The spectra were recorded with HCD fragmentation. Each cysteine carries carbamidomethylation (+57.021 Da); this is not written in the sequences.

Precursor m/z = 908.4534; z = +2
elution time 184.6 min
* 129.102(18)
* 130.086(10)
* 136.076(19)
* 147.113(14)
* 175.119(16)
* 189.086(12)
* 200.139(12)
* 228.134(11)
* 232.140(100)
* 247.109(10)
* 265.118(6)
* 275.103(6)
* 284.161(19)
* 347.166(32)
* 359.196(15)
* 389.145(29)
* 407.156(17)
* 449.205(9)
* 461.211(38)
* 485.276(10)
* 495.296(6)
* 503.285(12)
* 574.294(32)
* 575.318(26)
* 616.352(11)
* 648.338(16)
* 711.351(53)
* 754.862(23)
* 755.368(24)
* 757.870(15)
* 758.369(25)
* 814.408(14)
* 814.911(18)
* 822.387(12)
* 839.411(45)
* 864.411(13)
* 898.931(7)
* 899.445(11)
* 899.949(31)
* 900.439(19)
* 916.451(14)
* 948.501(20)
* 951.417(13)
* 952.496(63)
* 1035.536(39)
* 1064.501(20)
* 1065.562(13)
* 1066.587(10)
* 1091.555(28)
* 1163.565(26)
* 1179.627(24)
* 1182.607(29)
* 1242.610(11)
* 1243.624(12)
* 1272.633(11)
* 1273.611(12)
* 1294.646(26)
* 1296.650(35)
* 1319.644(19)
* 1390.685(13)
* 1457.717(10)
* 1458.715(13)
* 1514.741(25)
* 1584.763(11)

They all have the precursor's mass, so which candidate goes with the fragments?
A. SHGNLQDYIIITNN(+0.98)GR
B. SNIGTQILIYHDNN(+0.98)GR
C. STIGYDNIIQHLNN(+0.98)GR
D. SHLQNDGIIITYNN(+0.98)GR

Answer: C, STIGYDNIIQHLNN(+0.98)GR. The b and y ion matches total 5 for A, 5 for B, 19 for C and 5 for D.

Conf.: firm
Identified fragments: 136.076 imm(Y), 175.119 y1, 189.086 b2, 200.139 internal-NI-28, 228.134 internal-NI, 232.140 y2, 284.161 b3-18, 347.166 y3, 359.196 b4, 449.205 internal-IGYD, 461.211 y4, 574.294 y5, 711.351 y6, 757.870 y13^2, 758.369 y13^2 iso1, 814.408 y14^2, 814.911 y14^2 iso1, 822.387 y7-17, 839.411 y7, 864.411 b8, 899.445 prec-18^2, 899.949 prec-17^2, 952.496 y8, 1179.627 y10, 1242.610 b11, 1294.646 y11, 1457.717 y12, 1458.715 y12 iso1, 1514.741 y13, 1584.763 b14